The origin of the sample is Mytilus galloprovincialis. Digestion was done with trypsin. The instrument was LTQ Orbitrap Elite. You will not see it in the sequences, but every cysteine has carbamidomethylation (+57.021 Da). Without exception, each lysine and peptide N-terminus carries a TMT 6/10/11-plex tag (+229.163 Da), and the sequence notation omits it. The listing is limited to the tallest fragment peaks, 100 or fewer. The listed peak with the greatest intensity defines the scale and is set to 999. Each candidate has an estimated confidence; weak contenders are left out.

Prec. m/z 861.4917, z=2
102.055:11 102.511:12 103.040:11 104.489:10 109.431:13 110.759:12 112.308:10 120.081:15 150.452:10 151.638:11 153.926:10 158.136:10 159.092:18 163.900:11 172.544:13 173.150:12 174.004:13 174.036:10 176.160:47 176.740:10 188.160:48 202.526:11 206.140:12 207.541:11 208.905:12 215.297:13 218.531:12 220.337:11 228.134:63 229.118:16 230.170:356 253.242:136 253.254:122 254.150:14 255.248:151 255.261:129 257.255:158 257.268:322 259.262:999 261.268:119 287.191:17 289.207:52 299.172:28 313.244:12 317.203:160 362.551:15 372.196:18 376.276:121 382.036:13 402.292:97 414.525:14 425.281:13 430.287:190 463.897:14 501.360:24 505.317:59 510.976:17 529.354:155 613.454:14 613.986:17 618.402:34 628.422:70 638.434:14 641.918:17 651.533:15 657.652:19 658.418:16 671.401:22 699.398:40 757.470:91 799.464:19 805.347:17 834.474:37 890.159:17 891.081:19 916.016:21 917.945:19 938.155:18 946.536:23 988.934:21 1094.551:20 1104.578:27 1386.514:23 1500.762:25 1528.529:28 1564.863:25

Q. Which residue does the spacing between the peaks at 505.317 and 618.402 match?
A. The spacing comes out at 113.085. That corresponds to leucine or isoleucine (L/I), residue mass 113.084.

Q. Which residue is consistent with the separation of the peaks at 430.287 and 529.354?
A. A residue mass of 99.068, that of valine (V), matches the observed gap of 99.067.

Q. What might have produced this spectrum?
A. SIVVEMSELEK
Certainty: secure, 99%

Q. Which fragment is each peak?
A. 376.276 = y1+, 505.317 = y2+, 618.402 = y3+, 834.474 = y5+, 1094.551 = y7+, 317.203 = b1+, 430.287 = b2+, 529.354 = b3+, 628.422 = b4+, 757.470 = b5+, 1104.578 = b8+, 289.207 = a1+, 402.292 = a2+, 501.360 = a3+, 102.055 = imm. E, 230.170 = tag ion

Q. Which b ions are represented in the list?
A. b1, b2, b3, b4, b5 and b8.

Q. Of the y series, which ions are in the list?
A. y1, y2, y3, y5 and y7.